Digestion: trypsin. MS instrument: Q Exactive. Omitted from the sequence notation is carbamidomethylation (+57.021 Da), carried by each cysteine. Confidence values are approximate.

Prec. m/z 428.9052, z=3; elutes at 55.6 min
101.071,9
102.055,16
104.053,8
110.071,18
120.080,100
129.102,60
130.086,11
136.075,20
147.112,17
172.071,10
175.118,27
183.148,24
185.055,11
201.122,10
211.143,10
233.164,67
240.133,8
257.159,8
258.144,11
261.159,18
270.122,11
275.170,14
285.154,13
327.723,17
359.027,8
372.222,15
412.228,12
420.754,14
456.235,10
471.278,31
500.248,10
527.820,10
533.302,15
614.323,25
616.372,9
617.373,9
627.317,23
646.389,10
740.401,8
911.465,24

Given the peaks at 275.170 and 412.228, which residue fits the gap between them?
Spacing 137.058 -> histidine (H), residue mass 137.059.

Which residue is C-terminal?
K (lysine).

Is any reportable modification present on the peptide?
No.

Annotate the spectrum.
147.112  y_1 +K
275.170  y_3 +AG
412.228  y_4 +H
627.317  y_6 +SQ
740.401  y_7 +L
911.465  y_9 +GN
456.235  y_9++
261.159  b_2 +IF
129.102  y_1-H2O
130.086  y_1-NH3
257.159  y_3-H2O
258.144  y_3-NH3
233.164  a_2
172.071  internal GN
201.122  internal LS
285.154  internal IGN
101.071  immonium Q
110.071  immonium H
120.080  immonium F

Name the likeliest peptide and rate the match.
IFIGNLSQHAGK - firm, 99%

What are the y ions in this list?
y1, y3, y4, y6, y7 and y9.

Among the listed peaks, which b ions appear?
b2.

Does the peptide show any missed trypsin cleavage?
There are none.